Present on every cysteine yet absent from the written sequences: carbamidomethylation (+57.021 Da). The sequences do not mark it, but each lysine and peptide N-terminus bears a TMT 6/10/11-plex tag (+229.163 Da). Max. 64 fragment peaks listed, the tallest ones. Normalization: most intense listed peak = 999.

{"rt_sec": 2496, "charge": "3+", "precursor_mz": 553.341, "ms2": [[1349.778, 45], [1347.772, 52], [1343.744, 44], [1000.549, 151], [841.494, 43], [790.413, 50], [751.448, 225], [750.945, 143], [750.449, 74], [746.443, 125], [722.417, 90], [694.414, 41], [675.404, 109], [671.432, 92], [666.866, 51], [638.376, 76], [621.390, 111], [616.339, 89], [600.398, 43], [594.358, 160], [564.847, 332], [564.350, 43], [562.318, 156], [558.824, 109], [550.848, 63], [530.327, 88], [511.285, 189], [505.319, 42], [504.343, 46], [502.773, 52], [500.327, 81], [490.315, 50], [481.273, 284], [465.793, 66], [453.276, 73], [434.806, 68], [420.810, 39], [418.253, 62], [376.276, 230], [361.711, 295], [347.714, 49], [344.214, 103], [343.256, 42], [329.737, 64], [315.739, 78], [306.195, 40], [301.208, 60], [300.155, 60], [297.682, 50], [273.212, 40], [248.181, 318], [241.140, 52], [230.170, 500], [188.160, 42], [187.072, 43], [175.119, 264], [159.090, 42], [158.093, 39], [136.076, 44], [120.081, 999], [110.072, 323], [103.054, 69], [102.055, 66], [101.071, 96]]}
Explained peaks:
ion	m/z
y1	175.119
y4	530.327
y6	790.413
y8	1000.549
y9³⁺	453.276
b1	301.208
b2²⁺	329.737
b4²⁺	434.806
b5²⁺	500.327
b6²⁺	564.847
b7²⁺	621.390
y1-NH3	158.093
a1	273.212
imm(E)	102.055
tag ion	230.170
Leading candidate: AKPLMELIER
Assignment confidence: 99%
Calculated monoisotopic mass: 1657.0002 Da; Matched intensity: 26%; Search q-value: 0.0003; Source protein: Endothelin-converting enzyme 1 (ECE1, P42892); Position in protein: 196-205

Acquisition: Sample from Homo sapiens. Conditions of this sample: run type: fraction series; material: synovial tissue; mixed groups: rheumatoid arthritis pools and osteoarthritis pools; extract: high pH reversed-phase peptide fraction. The proteins underwent trypsin digestion. Acquired on Q Exactive with HCD.